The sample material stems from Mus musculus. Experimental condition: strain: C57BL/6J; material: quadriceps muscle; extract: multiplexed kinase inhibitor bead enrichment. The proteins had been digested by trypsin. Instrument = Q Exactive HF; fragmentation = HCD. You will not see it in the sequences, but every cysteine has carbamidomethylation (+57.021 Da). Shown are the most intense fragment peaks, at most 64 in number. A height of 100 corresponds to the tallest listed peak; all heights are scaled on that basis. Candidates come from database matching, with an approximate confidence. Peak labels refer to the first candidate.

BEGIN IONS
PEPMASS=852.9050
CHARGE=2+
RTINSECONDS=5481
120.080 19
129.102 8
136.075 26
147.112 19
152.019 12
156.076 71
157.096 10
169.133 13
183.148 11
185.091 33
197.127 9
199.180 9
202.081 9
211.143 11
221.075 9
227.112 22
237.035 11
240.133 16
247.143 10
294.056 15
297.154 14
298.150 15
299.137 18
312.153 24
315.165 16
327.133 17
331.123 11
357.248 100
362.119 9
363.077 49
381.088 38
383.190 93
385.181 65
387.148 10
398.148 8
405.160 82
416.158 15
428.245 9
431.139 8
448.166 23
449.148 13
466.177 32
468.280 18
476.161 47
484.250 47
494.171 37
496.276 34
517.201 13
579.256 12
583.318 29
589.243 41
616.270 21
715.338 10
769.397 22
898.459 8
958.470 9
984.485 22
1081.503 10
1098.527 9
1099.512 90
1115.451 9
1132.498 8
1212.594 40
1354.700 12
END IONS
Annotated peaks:
m/z 221.08: y2
m/z 405.16: y4
m/z 589.24: y6
m/z 247.14: b2
m/z 387.15: y4-H2O
m/z 898.46: b9-NH3
m/z 120.08: immonium F
Peptide candidates:
- VFAENLAGLSNPSPSSD, probability 0.40
- something else, probability 0.60
Precursor neutral mass: 1703.795 Da